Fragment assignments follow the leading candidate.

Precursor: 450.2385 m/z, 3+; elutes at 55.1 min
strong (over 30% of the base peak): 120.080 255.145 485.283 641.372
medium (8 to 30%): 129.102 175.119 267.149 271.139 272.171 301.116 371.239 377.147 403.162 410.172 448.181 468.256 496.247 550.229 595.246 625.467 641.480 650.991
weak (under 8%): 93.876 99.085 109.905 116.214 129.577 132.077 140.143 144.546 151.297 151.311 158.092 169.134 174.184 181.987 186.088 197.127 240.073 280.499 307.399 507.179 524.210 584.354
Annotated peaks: 175.12 (y(1) +R); 272.17 (y(2) +P); 371.24 (y(3) +V); 485.28 (y(4) +N); 584.35 (y(5) +V); 641.37 (y(6) +G); 410.17 (b(3) +FFD); 524.21 (b(4) +N); 595.25 (b(5) +A); 158.09 (y(1)-NH3); 255.15 (y(2)-NH3); 468.26 (y(4)-NH3); 507.18 (b(4)-NH3); 267.15 (a(2)); 169.13 (int. VP-CO); 186.09 (int. NA); 197.13 (int. VP); 271.14 (int. GVN); 301.12 (int. DNA); 377.15 (int. FDN); 448.18 (int. FDNA); 120.08 (immonium F)
Call: FFDNAIGVNVPR (secure, 99%)
Molecular formula: C62H93N17O17; Calculated mass: 1347.6935 Da; Error: +0.1 ppm; Explained intensity: 75%; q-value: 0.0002; Measured neutral mass: 1347.694 Da; Stretches of unproven order: F1-D3

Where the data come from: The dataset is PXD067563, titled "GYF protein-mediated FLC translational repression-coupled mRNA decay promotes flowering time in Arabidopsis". Sample species: Arabidopsis thaliana. The sample: material: seedlings; time: 1 week old; genotype: wild type; treatment: GFP-Trap pull-down; extract: GFP-Trap immunoprecipitate, on-bead digest. Proteolytic enzyme: trypsin. Run on Orbitrap Eclipse, fragmented with HCD.